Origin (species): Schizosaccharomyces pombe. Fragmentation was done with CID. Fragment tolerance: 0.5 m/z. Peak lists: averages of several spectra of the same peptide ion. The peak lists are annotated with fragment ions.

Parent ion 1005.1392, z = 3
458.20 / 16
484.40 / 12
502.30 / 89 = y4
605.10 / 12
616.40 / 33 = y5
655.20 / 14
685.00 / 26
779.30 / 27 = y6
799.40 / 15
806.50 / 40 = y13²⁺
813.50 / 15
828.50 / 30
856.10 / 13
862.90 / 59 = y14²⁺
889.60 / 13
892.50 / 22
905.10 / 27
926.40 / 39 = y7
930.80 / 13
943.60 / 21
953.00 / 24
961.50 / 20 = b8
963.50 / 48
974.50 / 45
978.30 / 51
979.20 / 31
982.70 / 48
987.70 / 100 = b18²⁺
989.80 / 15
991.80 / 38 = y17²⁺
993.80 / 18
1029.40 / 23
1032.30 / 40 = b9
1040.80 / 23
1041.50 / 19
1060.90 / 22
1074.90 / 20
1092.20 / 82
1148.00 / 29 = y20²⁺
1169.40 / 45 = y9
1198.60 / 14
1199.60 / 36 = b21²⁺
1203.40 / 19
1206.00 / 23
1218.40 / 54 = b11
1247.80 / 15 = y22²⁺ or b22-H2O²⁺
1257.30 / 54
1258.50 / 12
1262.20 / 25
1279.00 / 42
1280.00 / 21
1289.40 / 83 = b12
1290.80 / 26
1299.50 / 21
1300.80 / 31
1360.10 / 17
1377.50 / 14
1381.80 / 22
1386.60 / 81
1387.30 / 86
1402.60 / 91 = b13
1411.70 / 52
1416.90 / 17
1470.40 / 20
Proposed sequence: VFC[Carbamidomethyl]LAEQLADAALNTNIENM[Oxidation]YNPTER (0.99)
Mods: carbamidomethylation on C3 and oxidation on M20; Formula: C128H201N35O45S2; Monoisotopic mass: 3012.3957 Da; Explained intensity: 39%; Bonds covered: 12 of 25; Protein match: SET domain-containing protein 8 (set8, O14135); Species: Schizosaccharomyces pombe